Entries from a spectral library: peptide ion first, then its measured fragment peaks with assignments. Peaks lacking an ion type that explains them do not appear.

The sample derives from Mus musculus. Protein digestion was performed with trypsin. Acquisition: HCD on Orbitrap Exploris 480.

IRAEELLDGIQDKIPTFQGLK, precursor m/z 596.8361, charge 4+
317.22 / 152 = y3
395.73 / 142 = y7²⁺
592.35 / 106 = y5
599.31 / 822 = b5
628.85 / 90 = y11-H2O²⁺
629.35 / 134 = y11-NH3²⁺
684.41 / 240 = a6
712.40 / 999 = b6
741.39 / 137 = b13²⁺
780.43 / 218 = y14²⁺
780.93 / 315 = y14²⁺ 13C
790.45 / 803 = y7
825.48 / 109 = b7
903.53 / 139 = y8
940.51 / 157 = b8
997.53 / 162 = b9
1146.65 / 153 = y10
Assignment confidence: very strong, 99%

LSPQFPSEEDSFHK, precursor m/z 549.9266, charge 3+
173.13 / 830 = a2
201.12 / 699 = b2
373.19 / 568 = PQF internal
483.22 / 367 = y12³⁺
518.28 / 401 = y4
538.24 / 345 = y9²⁺
633.30 / 446 = y5
762.34 / 384 = y6
978.42 / 504 = y8
1075.47 / 999 = y9
1222.53 / 488 = y10
Assignment confidence: very strong, 99%

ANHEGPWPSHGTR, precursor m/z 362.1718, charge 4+
155.08 / 231 = GP internal
159.09 / 999 = imm(W)
175.12 / 319 = y1
235.63 / 453 = y4²⁺
279.14 / 230 = y5²⁺
284.14 / 268 = PW internal
327.67 / 647 = y6²⁺
333.19 / 519 = y3
412.20 / 390 = y7-NH3²⁺
470.25 / 499 = y4
509.21 / 351 = b5
557.28 / 970 = y5
654.33 / 377 = y6
Assignment confidence: very strong, 99%